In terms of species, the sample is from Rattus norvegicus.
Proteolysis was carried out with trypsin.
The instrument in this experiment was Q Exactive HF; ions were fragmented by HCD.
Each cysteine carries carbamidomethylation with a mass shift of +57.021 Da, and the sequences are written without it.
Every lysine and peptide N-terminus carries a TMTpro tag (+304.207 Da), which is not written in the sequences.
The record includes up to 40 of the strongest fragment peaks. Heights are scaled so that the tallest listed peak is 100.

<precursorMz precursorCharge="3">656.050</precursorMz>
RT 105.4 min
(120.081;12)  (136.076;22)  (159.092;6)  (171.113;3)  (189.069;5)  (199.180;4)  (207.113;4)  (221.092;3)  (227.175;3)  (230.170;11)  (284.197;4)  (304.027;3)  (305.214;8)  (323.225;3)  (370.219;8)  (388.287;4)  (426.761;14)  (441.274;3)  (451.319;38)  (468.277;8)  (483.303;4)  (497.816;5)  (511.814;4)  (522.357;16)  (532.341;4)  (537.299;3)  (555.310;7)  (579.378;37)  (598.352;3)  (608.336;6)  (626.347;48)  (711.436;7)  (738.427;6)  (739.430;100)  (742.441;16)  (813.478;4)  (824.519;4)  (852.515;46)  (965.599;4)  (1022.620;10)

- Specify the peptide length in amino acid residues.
  13 residues long.

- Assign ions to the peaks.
  451.319 is y1; 522.357 is y2; 579.378 is y3; 742.441 is y4; 813.478 is y5; 468.277 is b1; 555.310 is b2; 626.347 is b3; 739.430 is b4; 852.515 is b5; 965.599 is b6; 1022.620 is b7; 537.299 is b2-H2O; 608.336 is b3-H2O; 598.352 is a3; 711.436 is a4; 824.519 is a5; 171.113 is internal LG; 189.069 is internal GM; 199.180 is internal LI-CO; 221.092 is internal YG; 227.175 is internal LI; 284.197 is internal ILG; 136.076 is Y immonium; 305.214 is cleaved tag

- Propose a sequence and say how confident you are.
  YSALILGMAYGAK, secure, 99%